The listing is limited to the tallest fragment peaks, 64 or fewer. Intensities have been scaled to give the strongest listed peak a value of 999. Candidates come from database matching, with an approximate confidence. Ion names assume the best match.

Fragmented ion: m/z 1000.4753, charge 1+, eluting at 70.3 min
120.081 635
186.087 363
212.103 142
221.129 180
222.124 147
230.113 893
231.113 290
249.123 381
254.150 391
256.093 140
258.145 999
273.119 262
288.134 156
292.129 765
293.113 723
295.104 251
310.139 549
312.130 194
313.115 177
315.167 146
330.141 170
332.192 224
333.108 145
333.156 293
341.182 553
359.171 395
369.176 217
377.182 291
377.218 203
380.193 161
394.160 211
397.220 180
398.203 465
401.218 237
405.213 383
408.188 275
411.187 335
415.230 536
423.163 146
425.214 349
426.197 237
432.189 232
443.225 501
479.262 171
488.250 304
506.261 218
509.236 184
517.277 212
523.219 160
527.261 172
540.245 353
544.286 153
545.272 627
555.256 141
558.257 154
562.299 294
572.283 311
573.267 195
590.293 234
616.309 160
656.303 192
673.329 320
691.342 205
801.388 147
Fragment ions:
y2 +QY	310.139
y3 +T	411.187
y4 +F	558.257
b2 +GQ	186.087
b3 +S	273.119
b4 +G	330.141
b5 +L	443.225
b6 +F	590.293
b7 +T	691.342
y2-18	292.129
y4-18	540.245
b4-18	312.130
b4-17	313.115
b5-18	425.214
b5-17	426.197
b6-18	572.283
b6-17	573.267
b7-18	673.329
b8-18	801.388
a5	415.230
a6	562.299
internal SGL	258.145
internal FTQ-18	359.171
internal FTQ	377.182
internal SGLF	405.213
imm. F	120.081
Best match: GQSGLFTQY, very strong
Modified residues: none
Precursor mass error: +1.9 ppm
Bonds covered: 6 of 8
Stretches of unproven order: G1-Q2, Q8-Y9

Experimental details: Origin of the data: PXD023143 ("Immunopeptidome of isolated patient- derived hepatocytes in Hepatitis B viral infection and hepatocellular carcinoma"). The sample was obtained from Homo sapiens. Sample conditions: extract: HLA-I bound peptides (immunoprecipitation). Enzyme field: none; sample not digested. The fragmentation method was HCD, and the measurements were made on Orbitrap Fusion Lumos.